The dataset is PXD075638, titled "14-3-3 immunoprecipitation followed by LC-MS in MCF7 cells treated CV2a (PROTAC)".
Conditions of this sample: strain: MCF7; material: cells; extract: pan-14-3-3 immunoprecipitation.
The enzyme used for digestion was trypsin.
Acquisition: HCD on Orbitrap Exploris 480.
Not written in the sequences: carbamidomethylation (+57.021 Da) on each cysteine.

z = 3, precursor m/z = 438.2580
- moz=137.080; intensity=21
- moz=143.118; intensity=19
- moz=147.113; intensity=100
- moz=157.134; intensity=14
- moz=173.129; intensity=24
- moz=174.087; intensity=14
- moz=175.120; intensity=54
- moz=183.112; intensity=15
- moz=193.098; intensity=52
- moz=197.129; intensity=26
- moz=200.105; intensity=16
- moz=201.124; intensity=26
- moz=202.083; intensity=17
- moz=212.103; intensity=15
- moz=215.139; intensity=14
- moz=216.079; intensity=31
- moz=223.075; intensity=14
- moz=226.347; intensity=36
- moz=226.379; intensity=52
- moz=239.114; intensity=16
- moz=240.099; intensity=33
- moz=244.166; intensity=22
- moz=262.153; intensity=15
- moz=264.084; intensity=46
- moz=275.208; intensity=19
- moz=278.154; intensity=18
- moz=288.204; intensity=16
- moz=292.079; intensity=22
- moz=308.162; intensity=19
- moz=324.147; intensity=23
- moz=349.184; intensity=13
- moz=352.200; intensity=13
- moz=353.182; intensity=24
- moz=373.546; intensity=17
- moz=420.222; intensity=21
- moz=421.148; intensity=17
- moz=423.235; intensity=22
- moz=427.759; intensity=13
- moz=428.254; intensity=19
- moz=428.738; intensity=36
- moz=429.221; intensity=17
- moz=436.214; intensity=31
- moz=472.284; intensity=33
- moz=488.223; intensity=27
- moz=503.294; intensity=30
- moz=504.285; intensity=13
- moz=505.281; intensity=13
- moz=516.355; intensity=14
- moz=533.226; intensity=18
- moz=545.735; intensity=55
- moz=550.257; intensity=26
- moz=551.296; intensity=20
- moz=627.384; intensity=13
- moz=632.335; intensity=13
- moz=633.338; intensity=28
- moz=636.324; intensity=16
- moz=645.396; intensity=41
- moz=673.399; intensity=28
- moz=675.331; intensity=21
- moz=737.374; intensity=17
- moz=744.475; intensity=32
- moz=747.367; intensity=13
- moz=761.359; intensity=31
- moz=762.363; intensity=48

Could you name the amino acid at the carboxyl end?
Lysine, written K.

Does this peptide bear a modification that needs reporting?
None to report.

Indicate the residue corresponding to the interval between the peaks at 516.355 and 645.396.
It works out to 129.041, which fits glutamate (E) (residue mass 129.043).

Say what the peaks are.
147.113 y1, 239.114 b2-H2O, 240.099 b2-NH3, 275.208 y2, 352.200 b3-H2O, 353.182 b3-NH3, 423.235 b4-H2O, 427.759 y7-H2O++, 428.254 y7-NH3++, 472.284 y8++, 516.355 y4, 551.296 b5-H2O, 627.384 y5-H2O, 645.396 y5, 744.475 y6

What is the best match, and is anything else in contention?
QQIAQVEQLKK
Confidence: very strong

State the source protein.
Centrosomal protein of 95 kDa (CEP95, Q96GE4), residues 589 to 599.

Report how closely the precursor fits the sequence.
The calculated value is m/z 438.2576, and the resulting error is +0.9 ppm.

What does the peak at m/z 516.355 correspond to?
Ion y4 is the peak at m/z 516.355: the last 4 residues (QLKK), charge 1+.